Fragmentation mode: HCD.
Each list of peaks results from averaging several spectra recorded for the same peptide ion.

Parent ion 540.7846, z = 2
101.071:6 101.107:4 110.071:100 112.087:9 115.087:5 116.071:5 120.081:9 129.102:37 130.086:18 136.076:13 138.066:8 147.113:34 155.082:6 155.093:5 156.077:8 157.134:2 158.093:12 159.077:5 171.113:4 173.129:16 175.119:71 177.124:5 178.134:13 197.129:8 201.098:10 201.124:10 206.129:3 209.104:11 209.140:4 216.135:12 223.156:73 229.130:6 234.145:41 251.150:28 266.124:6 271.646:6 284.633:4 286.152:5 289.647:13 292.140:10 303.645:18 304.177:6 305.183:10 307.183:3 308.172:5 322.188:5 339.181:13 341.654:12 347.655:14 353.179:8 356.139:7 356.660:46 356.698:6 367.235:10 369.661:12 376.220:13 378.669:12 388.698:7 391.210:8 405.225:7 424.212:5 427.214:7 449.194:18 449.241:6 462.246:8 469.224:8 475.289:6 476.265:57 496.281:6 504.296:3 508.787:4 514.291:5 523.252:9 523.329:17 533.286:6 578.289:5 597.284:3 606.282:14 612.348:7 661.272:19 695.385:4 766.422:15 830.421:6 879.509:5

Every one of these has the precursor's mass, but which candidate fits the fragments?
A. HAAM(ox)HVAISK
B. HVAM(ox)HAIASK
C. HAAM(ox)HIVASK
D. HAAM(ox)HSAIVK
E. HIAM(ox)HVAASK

HIAM(ox)HVAASK, option E.

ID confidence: near certain, 99%
Peak annotations: 101.107 K immonium; 110.071 H immonium; 129.102 y1-H2O; 130.086 y1-NH3; 147.113 y1; 216.135 y2-H2O; 223.156 a2; 234.145 y2; 251.150 b2; 303.645 b5++; 304.177 b3-H2O; 305.183 y3; 308.172 internal HVA; 322.188 b3; 353.179 b6++; 356.139 internal AM(ox)H; 376.220 y4; 388.698 b7++; 405.225 b4-CH4SO; 424.212 b8++; 469.224 b4; 475.289 y5; 508.787 precursor-CH4SO++; 578.289 a5; 606.282 b5; 612.348 y6; 695.385 y7-CH4SO; 766.422 y8-CH4SO; 830.421 y8; 879.509 y9-CH4SO